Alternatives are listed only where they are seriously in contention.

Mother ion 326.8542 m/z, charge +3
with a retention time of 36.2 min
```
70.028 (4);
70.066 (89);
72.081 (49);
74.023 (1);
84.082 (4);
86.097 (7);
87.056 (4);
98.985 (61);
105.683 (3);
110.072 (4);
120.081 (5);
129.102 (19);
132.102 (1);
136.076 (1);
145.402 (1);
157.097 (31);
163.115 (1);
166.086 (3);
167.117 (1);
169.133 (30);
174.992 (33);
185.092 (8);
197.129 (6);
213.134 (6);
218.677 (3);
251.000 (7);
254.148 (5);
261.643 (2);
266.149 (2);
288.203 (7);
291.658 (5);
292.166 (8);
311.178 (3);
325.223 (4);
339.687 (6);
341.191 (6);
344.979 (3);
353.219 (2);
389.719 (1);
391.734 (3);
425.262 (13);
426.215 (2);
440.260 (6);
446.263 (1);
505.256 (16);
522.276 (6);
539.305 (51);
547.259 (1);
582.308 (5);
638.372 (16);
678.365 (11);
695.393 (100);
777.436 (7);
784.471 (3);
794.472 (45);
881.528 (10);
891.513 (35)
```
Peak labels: {"y1": 132.102, "y2": 288.203, "y3": 425.262, "y3(2+)": 213.134, "y4": 539.305, "y5": 638.372, "y6": 695.393, "y8": 891.513, "y8(2+)": 446.263, "b2": 185.092, "y4-NH3": 522.276, "y4-NH3(2+)": 261.643, "y5-NH3(2+)": 311.178, "y6-NH3": 678.365, "y6-NH3(2+)": 339.687, "y7-NH3": 777.436, "b3-H2O": 266.149, "a2": 157.097, "int PV-CO": 169.133, "int PV": 197.129, "int PVG": 254.148, "int PVGV": 353.219, "Imm-P": 70.066, "Imm-V": 72.081, "Imm-L/I": 86.097, "Imm-N": 87.056, "Imm-H": 110.072}
Top candidate: SPVGVNHRL (near certain, 99%)
Modified residues: none
Elemental formula: C42H71N15O12
Bonds covered: 8 of 8
From protein: Mitochondrial import inner membrane translocase subunit Tim17-A (TIMM17A, Q99595)
Taxon: Homo sapiens
Residues the ladder does not order: none

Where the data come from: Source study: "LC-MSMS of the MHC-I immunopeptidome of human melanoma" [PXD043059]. The sample analysed here came from Homo sapiens. Experimental condition: extract: MHC class I immunoprecipitated peptides. The peptides were measured without protease digestion. The measurements were made on orbitrap.